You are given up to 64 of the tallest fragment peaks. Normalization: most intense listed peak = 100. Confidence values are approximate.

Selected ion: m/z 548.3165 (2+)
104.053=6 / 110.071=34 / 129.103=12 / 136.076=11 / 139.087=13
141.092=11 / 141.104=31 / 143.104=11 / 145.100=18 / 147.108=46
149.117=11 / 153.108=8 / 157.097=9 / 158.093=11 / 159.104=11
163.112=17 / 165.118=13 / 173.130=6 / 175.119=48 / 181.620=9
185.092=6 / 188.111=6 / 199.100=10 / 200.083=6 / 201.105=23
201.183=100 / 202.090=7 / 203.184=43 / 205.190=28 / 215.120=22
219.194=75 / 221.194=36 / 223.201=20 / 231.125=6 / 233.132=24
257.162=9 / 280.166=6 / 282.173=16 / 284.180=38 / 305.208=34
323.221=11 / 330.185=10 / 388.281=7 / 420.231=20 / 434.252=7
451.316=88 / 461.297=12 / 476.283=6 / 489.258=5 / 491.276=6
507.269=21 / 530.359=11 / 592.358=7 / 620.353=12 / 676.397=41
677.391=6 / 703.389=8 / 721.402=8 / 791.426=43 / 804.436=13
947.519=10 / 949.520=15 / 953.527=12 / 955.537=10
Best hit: (itraq8)-DSITTVR
Estimated confidence: high, 95%
Lower-ranked matches: n/a
PTMs: an iTRAQ 8-plex tag on the N-terminus
Molecular formula: C39[13C]7H82N13[15N]O16
Calculated mass: 1094.6238 Da
Explained intensity: 16%
Cleavages seen: 5 of 6
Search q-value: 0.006
Neutral mass: 1094.618 Da
Fragment assignments: 175.119 y1 +R; 476.283 y4 +TTV; 676.397 y6 +SI; 507.269 b2 +(itraq8)-DS; 620.353 b3 +I; 721.402 b4 +T; 158.093 y1-NH3; 257.162 y2-NH3; 330.185 y6-NH3(2+); 489.258 b2-H2O; 703.389 b4-H2O; 804.436 b5-H2O; 592.358 a3

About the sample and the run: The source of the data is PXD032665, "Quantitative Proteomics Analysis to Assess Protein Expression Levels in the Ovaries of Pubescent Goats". The biological material was derived from Capra hircus. Recorded for this sample: strain: Anhui white goat; material: ovary; itraq mix: prepubertal and pubertal ovaries. The sample was digested using trypsin. The instrument was Q Exactive HF.